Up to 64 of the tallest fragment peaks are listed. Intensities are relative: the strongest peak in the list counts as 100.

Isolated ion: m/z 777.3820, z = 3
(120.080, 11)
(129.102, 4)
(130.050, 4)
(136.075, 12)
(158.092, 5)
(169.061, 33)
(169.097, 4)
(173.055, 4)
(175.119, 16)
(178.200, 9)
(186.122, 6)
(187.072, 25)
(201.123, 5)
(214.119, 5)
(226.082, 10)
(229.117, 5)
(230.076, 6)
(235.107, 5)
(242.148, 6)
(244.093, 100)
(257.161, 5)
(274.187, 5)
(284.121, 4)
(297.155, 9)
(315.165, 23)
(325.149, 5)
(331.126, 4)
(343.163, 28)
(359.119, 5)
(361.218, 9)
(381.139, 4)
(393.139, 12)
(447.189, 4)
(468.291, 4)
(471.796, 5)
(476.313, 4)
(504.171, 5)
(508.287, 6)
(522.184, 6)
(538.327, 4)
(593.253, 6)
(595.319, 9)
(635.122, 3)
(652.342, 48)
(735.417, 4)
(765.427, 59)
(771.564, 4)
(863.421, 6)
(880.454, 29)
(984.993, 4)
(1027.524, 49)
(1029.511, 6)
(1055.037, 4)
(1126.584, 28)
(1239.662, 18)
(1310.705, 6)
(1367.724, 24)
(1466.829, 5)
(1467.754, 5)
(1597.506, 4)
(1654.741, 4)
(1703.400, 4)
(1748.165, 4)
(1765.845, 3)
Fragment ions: 175.12 = y1 | 274.19 = y2 | 361.22 = y3 | 508.29 = y4 | 595.32 = y5 | 652.34 = y6 | 765.43 = y7 | 880.45 = y8 | 1027.52 = y9 | 1126.58 = y10 | 1239.66 = y11 | 1310.71 = y12 | 1367.72 = y13 | 130.05 = b1 | 187.07 = b2 | 244.09 = b3 | 343.16 = b4 | 158.09 = y1-NH3 | 257.16 = y2-NH3 | 863.42 = y8-NH3 | 169.06 = b2-H2O | 226.08 = b3-H2O | 325.15 = b4-H2O | 315.17 = a4 | 173.06 = int. GD | 201.12 = int. EV-CO | 214.12 = int. GGV | 229.12 = int. EV | 230.08 = int. GGD | 235.11 = int. SF | 242.15 = int. GAL | 359.12 = int. GGDE | 393.14 = int. YGGD | 120.08 = immonium F | 136.08 = immonium Y
Peptide: (+42.01)-SGGVYGGDEVGALVFDIGSFSVR (confident)
Calculated mass: 2329.1226 Da; Mass error: +0.7 ppm; Share of listed intensity explained: 82%; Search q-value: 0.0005; Protein's organism: Mus musculus; Order not fixed by the main ion series: Y5-V10

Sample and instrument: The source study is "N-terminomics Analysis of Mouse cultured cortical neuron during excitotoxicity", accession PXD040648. The sample was prepared from Mus musculus. RIPA lysates, acetone precipitation, reduction/alkylation, light/heavy formaldehyde dimethylation, 1:1 mixing, trypsin digestion, polyglycerol-aldehyde negative selection of N-terminal peptides (TAILS), SDB-RPS desalting, fractionation, LC-MS/MS on LTQ-Orbitrap. Experimental condition: strain: C57BL/6; material: primary cortical neurons (embryonic, 7 days in vitro); medium: neurobasal medium with B27; extract: N-terminal peptide enrichment (TAILS); fraction: fraction 2. Proteins were cut into peptides with trypsin. Run on LTQ Orbitrap, fragmented with HCD.